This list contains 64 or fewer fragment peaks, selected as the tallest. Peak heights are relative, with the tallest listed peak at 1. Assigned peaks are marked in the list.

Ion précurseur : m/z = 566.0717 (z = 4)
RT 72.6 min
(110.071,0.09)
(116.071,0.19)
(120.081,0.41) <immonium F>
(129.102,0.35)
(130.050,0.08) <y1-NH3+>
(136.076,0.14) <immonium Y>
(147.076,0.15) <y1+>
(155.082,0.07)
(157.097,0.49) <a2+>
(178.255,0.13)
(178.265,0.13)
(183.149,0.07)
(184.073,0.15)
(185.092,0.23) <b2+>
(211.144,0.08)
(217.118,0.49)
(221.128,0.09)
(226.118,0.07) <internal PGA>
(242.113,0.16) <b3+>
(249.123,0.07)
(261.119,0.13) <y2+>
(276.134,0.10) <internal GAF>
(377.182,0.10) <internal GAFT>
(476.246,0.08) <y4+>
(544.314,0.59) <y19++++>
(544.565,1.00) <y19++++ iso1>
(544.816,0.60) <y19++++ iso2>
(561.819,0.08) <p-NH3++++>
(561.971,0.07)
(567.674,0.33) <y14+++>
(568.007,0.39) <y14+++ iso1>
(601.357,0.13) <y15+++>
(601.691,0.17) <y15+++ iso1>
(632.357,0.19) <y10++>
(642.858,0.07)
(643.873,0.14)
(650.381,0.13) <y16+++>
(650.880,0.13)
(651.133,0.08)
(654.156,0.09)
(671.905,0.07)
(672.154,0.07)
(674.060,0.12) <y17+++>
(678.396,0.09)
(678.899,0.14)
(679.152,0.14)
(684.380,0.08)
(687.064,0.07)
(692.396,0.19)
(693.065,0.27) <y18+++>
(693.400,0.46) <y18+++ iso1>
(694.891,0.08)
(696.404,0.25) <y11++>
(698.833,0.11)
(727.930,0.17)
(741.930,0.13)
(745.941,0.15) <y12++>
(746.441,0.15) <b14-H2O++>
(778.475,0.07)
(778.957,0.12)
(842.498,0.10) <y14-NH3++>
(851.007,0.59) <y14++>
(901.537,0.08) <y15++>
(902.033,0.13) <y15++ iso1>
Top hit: SPGAFTPLVKLERLYLSKNQ, confident, 99%
Share of listed intensity explained: 67%
Backbone bonds with an ion: 12 of 19
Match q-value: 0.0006
Source protein: Decorin (DCN, P07585)
Protein's organism: Homo sapiens
Measured neutral mass: 2260.258 Da

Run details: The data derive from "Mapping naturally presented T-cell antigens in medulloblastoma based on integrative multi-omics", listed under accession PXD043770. Material from Homo sapiens was analysed. There was no protease digestion in this experiment. Setup: Orbitrap Fusion Lumos, HCD.